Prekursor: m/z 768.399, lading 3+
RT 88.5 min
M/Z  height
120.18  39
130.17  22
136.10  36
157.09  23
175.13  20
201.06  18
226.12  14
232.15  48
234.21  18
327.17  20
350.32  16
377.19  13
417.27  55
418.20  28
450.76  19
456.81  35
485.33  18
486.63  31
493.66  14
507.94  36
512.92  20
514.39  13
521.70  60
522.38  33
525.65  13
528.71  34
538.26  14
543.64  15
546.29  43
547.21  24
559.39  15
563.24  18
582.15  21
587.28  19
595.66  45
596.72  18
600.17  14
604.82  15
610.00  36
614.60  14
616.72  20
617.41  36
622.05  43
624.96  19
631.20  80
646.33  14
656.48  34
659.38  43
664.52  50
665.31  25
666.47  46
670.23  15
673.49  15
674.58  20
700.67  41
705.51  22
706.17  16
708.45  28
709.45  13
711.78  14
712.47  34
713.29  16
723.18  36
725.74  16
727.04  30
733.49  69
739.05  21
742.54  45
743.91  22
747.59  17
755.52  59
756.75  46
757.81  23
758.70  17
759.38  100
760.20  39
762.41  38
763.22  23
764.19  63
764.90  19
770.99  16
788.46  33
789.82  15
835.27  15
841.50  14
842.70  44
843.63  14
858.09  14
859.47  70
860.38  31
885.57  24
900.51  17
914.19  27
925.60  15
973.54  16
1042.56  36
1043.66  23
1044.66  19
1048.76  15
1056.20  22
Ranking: {"VRPYASPEAAFAALAELEGQGR": "99%"}
Calculated mass: 2302.1706 Da; Explained intensity: 29%; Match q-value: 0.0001; Measured neutral mass: 2302.175 Da; Residues whose order the peaks leave open: V1-A5, S6-E8, G19-Q20
Identified fragments: immonium F = 120.18, immonium Y = 136.10, y1 = 175.13, y2 = 232.15, y4 = 417.27, b8++ = 450.76, y5 = 546.29, a5 = 559.39, b5 = 587.28, b11++ = 595.66, b12++ or y12++ = 631.20, y6 = 659.38, b13++ = 666.47, b14++ = 723.18, precursor-H2O+++ = 762.41, y7 = 788.46, y8-H2O = 841.50, y8 = 859.47, y8 iso1 = 860.38, b8 = 900.51, b10 = 1042.56, b21-H2O++ = 1056.20

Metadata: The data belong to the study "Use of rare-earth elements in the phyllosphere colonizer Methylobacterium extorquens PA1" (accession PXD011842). The sample comes from Methylorubrum extorquens PA1. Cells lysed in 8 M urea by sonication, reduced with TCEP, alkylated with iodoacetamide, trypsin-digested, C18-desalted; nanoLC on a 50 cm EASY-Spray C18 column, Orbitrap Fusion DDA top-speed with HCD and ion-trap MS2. Sample conditions: strain: PA1; material: bacterial cells; setting: in planta (Arabidopsis thaliana phyllosphere). The proteins were cleaved with trypsin. Run on Orbitrap Fusion, fragmented with HCD. Fragment masses are of low resolution, good to about 0.5 m/z.